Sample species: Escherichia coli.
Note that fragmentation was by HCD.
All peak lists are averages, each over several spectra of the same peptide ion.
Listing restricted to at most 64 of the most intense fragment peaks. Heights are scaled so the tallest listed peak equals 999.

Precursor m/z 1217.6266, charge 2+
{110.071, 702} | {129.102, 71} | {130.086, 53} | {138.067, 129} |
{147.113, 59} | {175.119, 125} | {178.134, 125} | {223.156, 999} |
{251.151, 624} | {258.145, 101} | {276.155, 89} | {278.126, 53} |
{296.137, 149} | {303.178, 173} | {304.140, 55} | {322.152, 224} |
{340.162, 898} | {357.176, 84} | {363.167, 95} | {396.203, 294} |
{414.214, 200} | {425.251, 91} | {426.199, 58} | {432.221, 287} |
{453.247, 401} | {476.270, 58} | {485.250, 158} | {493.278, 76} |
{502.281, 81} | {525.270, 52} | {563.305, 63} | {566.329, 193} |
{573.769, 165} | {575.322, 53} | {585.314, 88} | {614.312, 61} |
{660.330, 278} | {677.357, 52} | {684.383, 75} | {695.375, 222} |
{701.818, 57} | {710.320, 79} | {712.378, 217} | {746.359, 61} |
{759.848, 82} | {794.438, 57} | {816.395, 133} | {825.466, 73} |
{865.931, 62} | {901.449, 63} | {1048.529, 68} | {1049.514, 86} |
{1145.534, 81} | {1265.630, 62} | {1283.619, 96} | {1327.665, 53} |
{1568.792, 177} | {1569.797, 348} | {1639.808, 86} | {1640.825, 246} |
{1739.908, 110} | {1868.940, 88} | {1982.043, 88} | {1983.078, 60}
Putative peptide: TTHILEVAPEAQ[+0.9840]VVAVDIDEQR (0.90)
Mods: deamidation on Q12; Elemental formula: C105H172N28O38; Organism: Escherichia coli; Order not fixed by the main ion series: T1-H3, P9-D17, I18-D19
Matched peaks: 223.156 is int. HI-CO, 340.162 is b3, 110.071 is Imm-H, 251.151 is int. HI, 453.247 is b4, 1569.797 is y14, 432.221 is y3, 660.330 is y5, 1640.825 is y15, 322.152 is b3-H2O, 695.375 is b6, 414.214 is y3-H2O, 566.329 is b5, 303.178 is y2, 175.119 is y1, 1739.908 is y16, 425.251 is a4, 1982.043 is y18, 1868.940 is y17, 493.278 is int. HILE, 1983.078 is y18 isotope, 794.438 is b7, 677.357 is b6-H2O